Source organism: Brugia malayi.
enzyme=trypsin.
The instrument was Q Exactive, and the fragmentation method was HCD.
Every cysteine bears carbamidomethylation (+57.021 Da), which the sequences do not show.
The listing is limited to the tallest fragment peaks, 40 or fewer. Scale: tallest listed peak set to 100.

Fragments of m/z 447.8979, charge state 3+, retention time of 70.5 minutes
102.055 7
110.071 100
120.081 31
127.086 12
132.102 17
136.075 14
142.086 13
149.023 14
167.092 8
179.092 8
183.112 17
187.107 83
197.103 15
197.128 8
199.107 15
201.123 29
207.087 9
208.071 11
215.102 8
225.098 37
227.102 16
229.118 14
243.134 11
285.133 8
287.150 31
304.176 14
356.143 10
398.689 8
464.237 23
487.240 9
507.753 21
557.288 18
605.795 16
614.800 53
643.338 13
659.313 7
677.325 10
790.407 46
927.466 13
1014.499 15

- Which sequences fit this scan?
  1. LDVSHFRPEEL - 99%

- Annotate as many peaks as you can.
  - 102.055: imm(E)
- 110.071: imm(H)
- 120.081: imm(F)
- 132.102: y1
- 187.107: internal-VS
- 197.103: internal-SH-CO
- 199.107: internal-PE-CO
- 201.123: a2
- 207.087: internal-SH-H2O
- 215.102: internal-DV
- 225.098: internal-SH
- 227.102: internal-PE
- 229.118: b2
- 243.134: y2-H2O
- 285.133: internal-HF
- 304.176: internal-FR
- 356.143: internal-PEE
- 464.237: y7++
- 487.240: y4
- 507.753: y8++
- 557.288: y9++
- 605.795: b10++
- 614.800: y10++
- 643.338: y5
- 790.407: y6
- 927.466: y7
- 1014.499: y8

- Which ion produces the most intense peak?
  m/z 110.071 is due to imm(H), that is, the immonium ion of histidine.

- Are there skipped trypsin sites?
  It has none.